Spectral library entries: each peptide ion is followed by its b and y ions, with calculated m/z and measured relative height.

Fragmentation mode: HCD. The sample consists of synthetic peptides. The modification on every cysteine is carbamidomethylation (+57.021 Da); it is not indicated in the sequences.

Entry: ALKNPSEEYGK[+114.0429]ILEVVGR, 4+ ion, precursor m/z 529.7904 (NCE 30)
'559.320' '100' = y5; '672.404' '77' = y6; '430.277' '76' = y4; '331.209' '66' = y3; '232.140' '39' = y2
'785.488' '39' = y7; '427.266' '25' = b4; '624.359' '20' = y10²⁺; '185.128' '18' = b2; '542.827' '15' = y9²⁺
'869.436' '14' = b8; '666.333' '12' = b11²⁺; '740.394' '11' = b7; '514.317' '9' = y8²⁺; '722.875' '9' = b12²⁺
'175.119' '8' = y1; '435.222' '8' = b8²⁺; '644.678' '8' = y16³⁺; '845.444' '7' = y14²⁺; '1084.647' '7' = y9
'313.223' '6' = b3; '611.351' '6' = b6; '753.402' '6' = y12²⁺; '688.880' '5' = y11²⁺; '215.642' '4' = y4²⁺
'306.179' '4' = b6²⁺; '370.701' '4' = b7²⁺; '843.938' '4' = b14²⁺; '336.706' '3' = y6²⁺; '779.417' '3' = b13²⁺
'1032.500' '3' = b9; '166.108' '2' = y3²⁺; '682.372' '2' = y17³⁺; '902.465' '2' = y15²⁺; '1027.626' '2' = y8
'1089.521' '2' = b10; '1247.711' '2' = y10; '262.663' '1' = b5²⁺; '393.248' '1' = y7²⁺; '516.753' '1' = b9²⁺
'524.319' '1' = b5; '796.918' '1' = y13²⁺; '893.473' '1' = b15²⁺; '1331.659' '1' = b11

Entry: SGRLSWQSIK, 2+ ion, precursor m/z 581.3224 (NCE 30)
'902.448' '100' = b8; '147.113' '83' = y1; '1015.532' '65' = b9; '815.416' '50' = b7; '347.229' '35' = y3
'260.197' '33' = y2; '451.728' '32' = b8²⁺; '687.357' '29' = b6; '408.212' '22' = b7²⁺; '501.278' '14' = b5
'861.483' '14' = y7; '748.399' '12' = y6; '301.162' '10' = b3; '661.367' '6' = y5; '414.246' '5' = b4
'475.287' '5' = y4; '344.182' '4' = b6²⁺; '145.061' '2' = b2

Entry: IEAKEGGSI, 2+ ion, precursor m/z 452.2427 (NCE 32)
'661.352' '100' = y7; '790.394' '65' = y8; '772.384' '35' = b8; '243.134' '33' = b2; '132.102' '25' = y1
'590.314' '21' = y6; '219.134' '12' = y2; '462.219' '8' = y5; '685.352' '3' = b7; '314.171' '2' = b3
'571.309' '2' = b5; '276.155' '1' = y3